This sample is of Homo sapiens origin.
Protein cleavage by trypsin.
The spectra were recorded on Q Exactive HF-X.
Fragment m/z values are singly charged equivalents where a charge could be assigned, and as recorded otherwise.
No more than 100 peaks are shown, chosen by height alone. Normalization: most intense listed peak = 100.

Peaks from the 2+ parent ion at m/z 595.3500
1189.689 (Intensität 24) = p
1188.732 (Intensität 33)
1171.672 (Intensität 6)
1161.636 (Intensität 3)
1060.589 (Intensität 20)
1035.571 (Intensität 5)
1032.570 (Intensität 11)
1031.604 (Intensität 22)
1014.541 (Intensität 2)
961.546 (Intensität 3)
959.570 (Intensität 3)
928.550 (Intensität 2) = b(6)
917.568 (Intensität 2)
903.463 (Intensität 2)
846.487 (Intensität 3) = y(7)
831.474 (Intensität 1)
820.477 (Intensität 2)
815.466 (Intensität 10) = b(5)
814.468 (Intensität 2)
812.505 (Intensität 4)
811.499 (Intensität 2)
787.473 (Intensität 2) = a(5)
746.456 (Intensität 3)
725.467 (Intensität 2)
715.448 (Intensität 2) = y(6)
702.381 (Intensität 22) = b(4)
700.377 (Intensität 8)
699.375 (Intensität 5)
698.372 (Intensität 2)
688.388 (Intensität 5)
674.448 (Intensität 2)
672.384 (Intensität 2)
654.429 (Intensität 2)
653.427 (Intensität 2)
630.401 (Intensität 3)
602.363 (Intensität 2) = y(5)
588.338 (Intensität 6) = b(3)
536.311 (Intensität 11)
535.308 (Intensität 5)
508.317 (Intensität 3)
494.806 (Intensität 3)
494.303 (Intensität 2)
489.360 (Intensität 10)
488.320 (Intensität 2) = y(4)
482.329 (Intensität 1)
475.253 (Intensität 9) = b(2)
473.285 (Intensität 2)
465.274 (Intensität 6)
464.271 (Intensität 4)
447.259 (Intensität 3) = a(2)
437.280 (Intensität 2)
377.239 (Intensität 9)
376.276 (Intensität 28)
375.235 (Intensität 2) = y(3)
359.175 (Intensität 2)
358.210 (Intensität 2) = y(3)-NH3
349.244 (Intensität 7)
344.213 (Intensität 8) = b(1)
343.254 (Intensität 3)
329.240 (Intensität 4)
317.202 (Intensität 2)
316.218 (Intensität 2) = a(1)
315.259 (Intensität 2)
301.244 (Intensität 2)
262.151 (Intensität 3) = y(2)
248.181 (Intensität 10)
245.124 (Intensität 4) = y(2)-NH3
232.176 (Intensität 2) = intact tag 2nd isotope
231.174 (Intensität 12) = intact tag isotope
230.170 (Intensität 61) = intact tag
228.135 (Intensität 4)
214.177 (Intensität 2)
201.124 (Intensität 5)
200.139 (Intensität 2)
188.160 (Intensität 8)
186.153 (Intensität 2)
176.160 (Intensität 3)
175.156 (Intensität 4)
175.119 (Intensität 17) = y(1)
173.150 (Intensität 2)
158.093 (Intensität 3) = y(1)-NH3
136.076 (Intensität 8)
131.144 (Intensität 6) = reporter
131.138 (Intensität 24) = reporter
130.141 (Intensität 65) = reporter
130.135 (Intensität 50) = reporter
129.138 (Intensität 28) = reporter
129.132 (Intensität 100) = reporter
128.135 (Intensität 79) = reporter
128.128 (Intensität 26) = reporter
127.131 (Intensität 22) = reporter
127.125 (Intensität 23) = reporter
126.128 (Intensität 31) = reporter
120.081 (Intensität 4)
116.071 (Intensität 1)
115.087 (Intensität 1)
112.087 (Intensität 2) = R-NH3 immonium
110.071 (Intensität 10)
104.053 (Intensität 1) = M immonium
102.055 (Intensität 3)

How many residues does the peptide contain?
8 amino acid residues.

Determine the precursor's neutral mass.
1188.685 Da, which is the difference m/z − 1.00728 multiplied by 2.

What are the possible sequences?
* [TMT6plex]-NMINIISR: almost certain

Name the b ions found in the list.
b1, b2, b3, b4, b5 and b6.